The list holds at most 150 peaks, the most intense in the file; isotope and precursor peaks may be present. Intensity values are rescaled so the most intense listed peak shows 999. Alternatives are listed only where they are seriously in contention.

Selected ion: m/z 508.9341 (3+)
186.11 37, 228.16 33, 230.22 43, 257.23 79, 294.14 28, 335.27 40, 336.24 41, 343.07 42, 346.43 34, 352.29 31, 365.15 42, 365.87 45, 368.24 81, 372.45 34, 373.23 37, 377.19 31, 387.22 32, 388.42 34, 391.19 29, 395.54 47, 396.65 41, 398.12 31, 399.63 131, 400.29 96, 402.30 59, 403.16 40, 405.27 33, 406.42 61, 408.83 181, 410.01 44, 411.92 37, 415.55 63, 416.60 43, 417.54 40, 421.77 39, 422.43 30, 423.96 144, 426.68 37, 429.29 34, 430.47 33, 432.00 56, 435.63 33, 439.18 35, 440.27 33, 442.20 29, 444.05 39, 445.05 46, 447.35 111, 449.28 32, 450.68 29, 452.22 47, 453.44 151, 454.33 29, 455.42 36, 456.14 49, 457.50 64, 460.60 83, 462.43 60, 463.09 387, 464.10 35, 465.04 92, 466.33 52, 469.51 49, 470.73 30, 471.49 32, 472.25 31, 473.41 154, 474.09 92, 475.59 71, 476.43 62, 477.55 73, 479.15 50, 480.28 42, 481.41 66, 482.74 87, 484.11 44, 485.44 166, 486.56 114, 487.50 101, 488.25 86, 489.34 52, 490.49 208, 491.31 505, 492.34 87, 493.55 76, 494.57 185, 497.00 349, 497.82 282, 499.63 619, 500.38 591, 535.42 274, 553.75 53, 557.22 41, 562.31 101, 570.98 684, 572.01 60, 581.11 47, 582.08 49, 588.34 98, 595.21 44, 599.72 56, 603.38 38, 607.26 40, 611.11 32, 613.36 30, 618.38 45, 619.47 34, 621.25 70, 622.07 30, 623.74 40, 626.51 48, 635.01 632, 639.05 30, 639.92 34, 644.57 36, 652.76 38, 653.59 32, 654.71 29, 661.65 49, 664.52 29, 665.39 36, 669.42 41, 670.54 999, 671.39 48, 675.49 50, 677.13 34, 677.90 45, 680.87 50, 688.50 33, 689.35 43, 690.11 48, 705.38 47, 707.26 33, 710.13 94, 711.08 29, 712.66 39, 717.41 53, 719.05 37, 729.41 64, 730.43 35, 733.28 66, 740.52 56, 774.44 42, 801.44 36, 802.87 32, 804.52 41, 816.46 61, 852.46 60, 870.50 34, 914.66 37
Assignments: y3 +LNR = 402.30 | y4 +A = 473.41 | y5 +D = 588.34 | y6 +E = 717.41 | y7 +V = 816.46 | y7++ = 408.83 | y9++ +RP = 535.42 | y10++ +A = 570.98 | y11++ +Q = 635.01 | y12++ +A = 670.54 | y12+++ = 447.35 | y13+++ +N = 485.44 | b2 +AN = 186.11 | b4-NH3 = 368.24
Proposed peptide: ANAQARPVEDALNR - 0.99
Molecular formula: C62H105N23O22 | Share of listed intensity explained: 28% | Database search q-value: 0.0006 | Species: Clostridioides difficile

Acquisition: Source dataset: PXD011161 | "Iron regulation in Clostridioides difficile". Origin (species): Clostridioides difficile 050-P50-2011. Sample conditions: material: cells (cytoplasmic proteome); genotype: wild type; treatment: low iron; dose: 0.2 µM iron; time: exponential growth phase; medium: Clostridium difficile minimal medium (CDMM). The protease here was trypsin. Fragmentation by CID; spectra measured on LTQ Orbitrap Elite. Expect fragment mass errors of up to 0.5 m/z.